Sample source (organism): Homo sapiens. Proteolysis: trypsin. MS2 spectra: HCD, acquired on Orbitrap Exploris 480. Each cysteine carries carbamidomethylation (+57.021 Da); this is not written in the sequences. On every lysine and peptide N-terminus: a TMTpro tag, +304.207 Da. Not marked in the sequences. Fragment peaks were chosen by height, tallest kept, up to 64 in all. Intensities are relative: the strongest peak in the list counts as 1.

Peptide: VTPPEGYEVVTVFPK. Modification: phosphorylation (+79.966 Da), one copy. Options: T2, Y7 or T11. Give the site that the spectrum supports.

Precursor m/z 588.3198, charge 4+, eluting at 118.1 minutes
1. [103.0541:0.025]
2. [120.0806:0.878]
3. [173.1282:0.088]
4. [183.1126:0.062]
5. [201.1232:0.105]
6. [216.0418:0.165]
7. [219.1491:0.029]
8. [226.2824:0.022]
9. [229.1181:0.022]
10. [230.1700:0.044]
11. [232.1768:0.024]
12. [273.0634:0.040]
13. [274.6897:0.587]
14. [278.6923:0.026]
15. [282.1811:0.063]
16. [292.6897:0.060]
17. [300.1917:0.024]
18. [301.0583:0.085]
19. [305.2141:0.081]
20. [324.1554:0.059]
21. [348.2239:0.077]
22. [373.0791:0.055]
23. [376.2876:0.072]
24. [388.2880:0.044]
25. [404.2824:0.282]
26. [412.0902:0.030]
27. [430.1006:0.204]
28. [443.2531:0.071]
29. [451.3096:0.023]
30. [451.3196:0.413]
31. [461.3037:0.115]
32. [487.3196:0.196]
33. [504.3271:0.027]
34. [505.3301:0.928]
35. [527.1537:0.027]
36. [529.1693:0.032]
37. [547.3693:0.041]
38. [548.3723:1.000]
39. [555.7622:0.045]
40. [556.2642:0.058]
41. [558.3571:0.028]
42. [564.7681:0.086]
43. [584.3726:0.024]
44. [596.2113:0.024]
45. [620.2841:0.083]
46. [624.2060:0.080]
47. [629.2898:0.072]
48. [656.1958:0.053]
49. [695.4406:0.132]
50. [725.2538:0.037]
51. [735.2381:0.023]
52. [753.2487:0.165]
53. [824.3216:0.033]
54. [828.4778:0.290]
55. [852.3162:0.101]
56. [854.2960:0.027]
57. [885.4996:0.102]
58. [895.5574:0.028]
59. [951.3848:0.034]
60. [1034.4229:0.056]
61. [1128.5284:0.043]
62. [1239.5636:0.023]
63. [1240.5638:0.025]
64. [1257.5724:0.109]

Y7 bears the modification, and the peptide is VTPPEGY(+79.97)EVVTVFPK. The modification must be on Y7, not on T11, to fit y5 at 895.5574, b7 at 1128.5284 and b8 at 1257.5724. Y7 accounts for b2 at 505.3301, b5 at 828.4778 and b6 at 885.4996, which T2 cannot do.

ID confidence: firm, 99%
Ions assigned:
m/z 451.3196: y1
m/z 548.3723: y2
m/z 274.6897: y2 2+
m/z 695.4406: y3
m/z 348.2239: y3 2+
m/z 895.5574: y5
m/z 404.2824: b1
m/z 505.3301: b2
m/z 828.4778: b5
m/z 885.4996: b6
m/z 1128.5284: b7
m/z 1257.5724: b8
m/z 487.3196: b2-H2O
m/z 584.3726: b3-H2O
m/z 1239.5636: b8-H2O
m/z 376.2876: a1
m/z 173.1282: internal VT-CO
m/z 183.1126: internal VT-H2O
m/z 201.1232: internal VT
m/z 229.1181: internal EV
m/z 273.0634: internal GY(+79.97)-CO
m/z 282.1811: internal VVT-H2O
m/z 300.1917: internal VVT
m/z 301.0583: internal GY(+79.97)
m/z 324.1554: internal PPE
m/z 373.0791: internal Y(+79.97)E
m/z 412.0902: internal EGY(+79.97)-H2O
m/z 430.1006: internal EGY(+79.97)
m/z 527.1537: internal PEGY(+79.97)
m/z 529.1693: internal GY(+79.97)EV
m/z 624.2060: internal PPEGY(+79.97)
m/z 656.1958: internal PEGY(+79.97)E
m/z 753.2487: internal PPEGY(+79.97)E
m/z 120.0806: F immonium
m/z 216.0418: Y(ph) immonium
m/z 305.2141: cleaved tag
m/z 1240.5638: b8-H2O M+1